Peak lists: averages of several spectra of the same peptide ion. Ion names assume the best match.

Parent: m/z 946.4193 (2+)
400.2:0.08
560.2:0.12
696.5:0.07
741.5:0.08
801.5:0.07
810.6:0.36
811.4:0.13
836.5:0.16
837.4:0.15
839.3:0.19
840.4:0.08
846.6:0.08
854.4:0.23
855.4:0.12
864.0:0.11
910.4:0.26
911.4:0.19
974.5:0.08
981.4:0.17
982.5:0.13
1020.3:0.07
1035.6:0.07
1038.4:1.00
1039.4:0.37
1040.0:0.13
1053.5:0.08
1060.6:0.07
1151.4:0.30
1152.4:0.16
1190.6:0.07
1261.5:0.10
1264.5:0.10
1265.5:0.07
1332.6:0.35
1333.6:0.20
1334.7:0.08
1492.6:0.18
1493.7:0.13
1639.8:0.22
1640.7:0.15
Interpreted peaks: 400.2 (y3 +FSM[Oxidation]), 560.2 (y4 +C[Carbamidomethyl]), 839.3 (y7 +HAA), 910.4 (y8 +A), 981.4 (y9 +A), 1038.4 (y10 +G), 1151.4 (y11 +I), 1264.5 (y12 +L), 810.6 (y15^2 +PEE), 741.5 (b7), 854.4 (b8 +I), 982.5 (b10 +GA), 1053.5 (b11 +A), 1190.6 (b12 +H), 1261.5 (b13 +A), 1332.6 (b14 +A), 1492.6 (b15 +C[Carbamidomethyl]), 1639.8 (b16 +F), 864.0 (b17^2 +S), 1020.3 (y10-H2O), 801.5 (y15-H2O^2), 836.5 (b8-H2O), 1035.6 (b11-H2O), 840.4 (y7 iso1), 855.4 (b8 iso1), 1039.4 (y10 iso1), 1152.4 (y11 iso1), 1265.5 (y12 iso1), 1333.6 (b14 iso1), 1493.7 (b15 iso1), 1640.7 (b16 iso1)
Peptide call: GTNPEELIGAAHAAC[Carbamidomethyl]FSM[Oxidation]
Reliability: confident
Modified residues: carbamidomethylation on C15 and oxidation on M18
Molecular formula: C79H122N22O28S2
Species: Escherichia coli
Stretches of unproven order: G1-N3, P4-E6

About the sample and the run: Species of origin: Escherichia coli. Note that fragmentation was by CID. Expect fragment mass errors of up to 0.5 m/z.